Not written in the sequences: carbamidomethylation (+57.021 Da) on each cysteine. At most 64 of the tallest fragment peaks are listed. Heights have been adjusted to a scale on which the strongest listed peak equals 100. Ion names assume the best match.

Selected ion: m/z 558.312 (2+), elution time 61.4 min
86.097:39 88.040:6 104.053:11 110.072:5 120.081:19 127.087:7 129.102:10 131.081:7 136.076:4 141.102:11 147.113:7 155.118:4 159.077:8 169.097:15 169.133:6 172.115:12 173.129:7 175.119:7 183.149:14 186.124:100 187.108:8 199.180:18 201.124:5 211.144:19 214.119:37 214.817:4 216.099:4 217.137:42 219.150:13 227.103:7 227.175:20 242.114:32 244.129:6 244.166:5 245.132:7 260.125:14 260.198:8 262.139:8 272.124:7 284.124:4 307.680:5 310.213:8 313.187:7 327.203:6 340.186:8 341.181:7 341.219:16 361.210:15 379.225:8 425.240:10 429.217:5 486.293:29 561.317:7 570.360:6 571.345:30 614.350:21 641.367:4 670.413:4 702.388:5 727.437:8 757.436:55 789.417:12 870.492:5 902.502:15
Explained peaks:
175.119,y(1)
561.317,y(4)
757.436,y(6)
379.225,y(6)(2+)
159.077,b(2)
260.125,b(3)
242.114,b(3)-H2O
341.181,b(4)-H2O
131.081,a(2)
86.097,imm. L/I
Top candidate: SATVPVSIWR [95%]
Calculated mass: 1114.6135 Da
Order not fixed by the main ion series: S1-A2, P5-V6, S7-W9

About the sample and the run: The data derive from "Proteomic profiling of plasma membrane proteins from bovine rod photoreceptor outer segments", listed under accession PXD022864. Species listed for the study: Bos taurus and Mus musculus. Proteins digested with trypsin/LysC on paramagnetic beads; retinal sections dissolved in SDS/Tris; C18 trap and HSS T3 column, 90 min gradient; Q Exactive HF DDA, positive mode. Proteolytic enzyme: trypsin. The spectra come from Q Exactive HF, and fragmentation was by HCD.